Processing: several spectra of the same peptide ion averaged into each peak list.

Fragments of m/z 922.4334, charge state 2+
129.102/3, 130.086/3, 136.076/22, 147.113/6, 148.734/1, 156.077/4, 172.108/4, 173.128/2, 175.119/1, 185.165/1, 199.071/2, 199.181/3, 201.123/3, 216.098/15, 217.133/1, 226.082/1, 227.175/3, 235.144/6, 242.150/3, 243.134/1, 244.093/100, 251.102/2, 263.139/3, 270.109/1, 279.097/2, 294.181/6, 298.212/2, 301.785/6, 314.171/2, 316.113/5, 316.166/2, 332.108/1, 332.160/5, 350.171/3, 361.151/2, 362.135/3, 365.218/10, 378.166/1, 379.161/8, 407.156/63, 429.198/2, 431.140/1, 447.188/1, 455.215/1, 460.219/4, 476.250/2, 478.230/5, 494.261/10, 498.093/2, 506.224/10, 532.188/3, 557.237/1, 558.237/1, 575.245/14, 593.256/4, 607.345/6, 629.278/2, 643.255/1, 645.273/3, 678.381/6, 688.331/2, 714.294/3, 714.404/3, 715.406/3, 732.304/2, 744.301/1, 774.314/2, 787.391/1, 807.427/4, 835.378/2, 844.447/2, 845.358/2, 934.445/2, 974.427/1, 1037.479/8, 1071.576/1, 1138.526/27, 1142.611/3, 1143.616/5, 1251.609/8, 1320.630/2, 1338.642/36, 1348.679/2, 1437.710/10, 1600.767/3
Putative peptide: [Carbamidomethyl]-ADYVSITDDEALEAFK
Certainty: 75%
Other candidates: AD[Carbamidomethyl]YVSITDDEALEAFK 25%
Source protein: Tryptophan synthase beta chain (trpB, P0A879)
Annotation for the first candidate:
m/z 129.102: y1-H2O
m/z 130.086: y1-NH3
m/z 136.076: imm(Y)
m/z 147.113: y1
m/z 173.128: SI-CO internal
m/z 201.123: SI internal
m/z 216.098: a2
m/z 226.082: b2-H2O
m/z 235.144: YV-CO internal
m/z 243.134: LE internal
m/z 244.093: b2
m/z 251.102: DY-CO internal
m/z 263.139: YV internal
m/z 279.097: DY internal
m/z 294.181: y2
m/z 314.171: EAL internal
m/z 316.113: DEA internal
m/z 332.108: TDD internal
m/z 332.160: YVS-H2O internal
m/z 350.171: YVS internal
m/z 365.218: y3
m/z 378.166: DYV internal
m/z 379.161: a3
m/z 407.156: b3
m/z 429.198: DEAL internal
m/z 431.140: DDEA internal
m/z 476.250: y4-H2O
m/z 478.230: a4
m/z 494.261: y4
m/z 506.224: b4
m/z 575.245: b5-H2O
m/z 593.256: b5
m/z 607.345: y5
m/z 678.381: y6
m/z 688.331: b6-H2O
m/z 807.427: y7
m/z 1138.526: y10
m/z 1251.609: y11
m/z 1320.630: y12-H2O
m/z 1338.642: y12
m/z 1437.710: y13
m/z 1600.767: y14

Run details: Species: Escherichia coli. Fragmentation: HCD.